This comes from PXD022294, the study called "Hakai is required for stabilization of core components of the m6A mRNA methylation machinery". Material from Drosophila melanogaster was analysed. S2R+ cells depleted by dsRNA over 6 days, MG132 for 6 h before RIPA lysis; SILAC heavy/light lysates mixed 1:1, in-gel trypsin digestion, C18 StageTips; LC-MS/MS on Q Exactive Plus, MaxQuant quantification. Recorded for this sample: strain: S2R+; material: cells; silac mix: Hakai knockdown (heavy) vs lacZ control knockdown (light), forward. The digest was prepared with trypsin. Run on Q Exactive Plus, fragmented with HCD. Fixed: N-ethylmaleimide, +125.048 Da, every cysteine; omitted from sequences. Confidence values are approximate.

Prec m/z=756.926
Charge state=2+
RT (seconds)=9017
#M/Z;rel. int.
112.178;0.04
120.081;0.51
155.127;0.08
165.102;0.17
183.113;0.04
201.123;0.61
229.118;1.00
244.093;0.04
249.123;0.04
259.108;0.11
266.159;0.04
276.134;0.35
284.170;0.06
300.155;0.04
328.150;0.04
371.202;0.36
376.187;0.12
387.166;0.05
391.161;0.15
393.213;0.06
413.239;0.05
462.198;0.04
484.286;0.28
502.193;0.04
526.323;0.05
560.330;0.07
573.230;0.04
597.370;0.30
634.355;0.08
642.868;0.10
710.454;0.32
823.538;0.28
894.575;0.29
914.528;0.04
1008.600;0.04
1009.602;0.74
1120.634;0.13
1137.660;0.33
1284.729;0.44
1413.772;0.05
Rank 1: VEFQDALLLLSEK[Label:13C(6)15N(2)]
Confidence: very high, 99%
Mods: a heavy SILAC label on K13; Matched intensity: 90%; Cleavages seen: 12 of 12; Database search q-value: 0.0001; Source protein: Heat shock protein 60A (Hsp60A, O02649)
Marked peaks: 120.081 imm. F; 155.127 y1; 201.123 a2; 229.118 b2; 244.093 internal QD; 266.159 y2-H2O; 276.134 internal FQ; 284.170 y2; 300.155 internal DAL; 371.202 y3; 376.187 b3; 391.161 internal FQD; 413.239 internal DALL; 462.198 internal FQDA; 484.286 y4; 560.330 y10-H2O²⁺; 597.370 y5; 634.355 y11-NH3²⁺; 642.868 y11²⁺; 710.454 y6; 823.538 y7; 894.575 y8; 1009.602 y9; 1120.634 y10-NH3; 1137.660 y10; 1284.729 y11; 1413.772 y12